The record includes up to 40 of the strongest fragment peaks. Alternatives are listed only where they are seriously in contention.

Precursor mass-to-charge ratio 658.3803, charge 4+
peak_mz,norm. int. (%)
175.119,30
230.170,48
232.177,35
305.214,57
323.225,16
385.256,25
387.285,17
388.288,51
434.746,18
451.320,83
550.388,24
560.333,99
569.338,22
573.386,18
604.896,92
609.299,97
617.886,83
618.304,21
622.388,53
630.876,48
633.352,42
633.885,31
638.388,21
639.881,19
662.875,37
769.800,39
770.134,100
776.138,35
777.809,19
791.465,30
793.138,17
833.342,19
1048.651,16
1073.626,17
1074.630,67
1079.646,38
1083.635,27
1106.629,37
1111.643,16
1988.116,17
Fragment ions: 604.896 [y5^2], 451.320 [y1], 305.214 [tag ion], 662.875 [b6-H3PO4^2], 633.885 [precursor-H3PO4^4], 550.388 [y2]
First choice: [TMTpro]-M[Oxidation]LEEK[TMTpro]S[Phospho]PEK[TMTpro]VK[TMTpro]
Confidence: high
Mods: a TMTpro tag on the N-terminus, oxidation on M1, a TMTpro tag on K5, phosphorylation on S6, a TMTpro tag on K9 and a TMTpro tag on K11
Chemical formula: C89[13C]28H201N18[15N]8O35PS
Precursor mass error: +0.5 ppm
Species: Homo sapiens
Precursor neutral mass: 2629.492 Da

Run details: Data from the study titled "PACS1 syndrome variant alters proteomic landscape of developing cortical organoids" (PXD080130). The sample under study is from Homo sapiens. The sample: material: cortical organoids. The protease used was trypsin. Fragmentation: HCD; instrument: Orbitrap Fusion Lumos.